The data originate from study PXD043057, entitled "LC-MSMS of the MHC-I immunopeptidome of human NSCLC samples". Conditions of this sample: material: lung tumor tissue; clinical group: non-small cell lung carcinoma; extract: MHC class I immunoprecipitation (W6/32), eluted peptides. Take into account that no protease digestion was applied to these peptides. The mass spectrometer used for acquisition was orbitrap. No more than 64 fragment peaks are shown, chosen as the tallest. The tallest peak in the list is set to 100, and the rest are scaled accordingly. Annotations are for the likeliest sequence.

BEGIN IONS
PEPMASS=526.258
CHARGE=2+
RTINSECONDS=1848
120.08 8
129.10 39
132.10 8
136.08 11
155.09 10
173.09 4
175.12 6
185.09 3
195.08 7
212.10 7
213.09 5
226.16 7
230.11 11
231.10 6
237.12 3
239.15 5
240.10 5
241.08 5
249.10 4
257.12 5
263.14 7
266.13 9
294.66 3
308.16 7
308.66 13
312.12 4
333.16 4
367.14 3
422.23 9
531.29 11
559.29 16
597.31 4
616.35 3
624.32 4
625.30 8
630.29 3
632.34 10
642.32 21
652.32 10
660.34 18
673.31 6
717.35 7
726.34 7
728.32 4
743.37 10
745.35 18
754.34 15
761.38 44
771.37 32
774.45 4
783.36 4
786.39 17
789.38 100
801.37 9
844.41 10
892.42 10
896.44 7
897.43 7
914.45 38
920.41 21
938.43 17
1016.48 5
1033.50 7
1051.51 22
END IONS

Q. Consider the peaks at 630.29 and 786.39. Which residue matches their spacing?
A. Taking the difference yields 156.10, in agreement with arginine (R), residue mass 156.10.

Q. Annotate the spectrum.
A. 132.10 is y1 +I | 263.14 is y2 +M | 630.29 is y5 +HTE | 786.39 is y6 +R | 914.45 is y7 +Q | 266.13 is b2 +HQ | 422.23 is b3 +R | 559.29 is b4 +H | 789.38 is b6 +TE | 920.41 is b7 +M | 896.44 is y7-H2O | 897.43 is y7-NH3 | 249.10 is b2-NH3 | 642.32 is b5-H2O | 771.37 is b6-H2O | 531.29 is a4 | 761.38 is a6 | 892.42 is a7 | 1051.51 is precursor | 213.09 is TE-H2O internal | 231.10 is TE internal

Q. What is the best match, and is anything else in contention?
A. HQRHTEMI
How sure: very strong

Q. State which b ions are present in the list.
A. b2, b3, b4, b6 and b7.

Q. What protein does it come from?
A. C-Jun-amino-terminal kinase-interacting protein 3 (MAPK8IP3, Q9UPT6), residues 165 to 172 (shared; other genes: 1).

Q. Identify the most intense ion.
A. Assignment for m/z 789.38: b6, i.e. the first 6 residues (HQRHTE), charge 1+.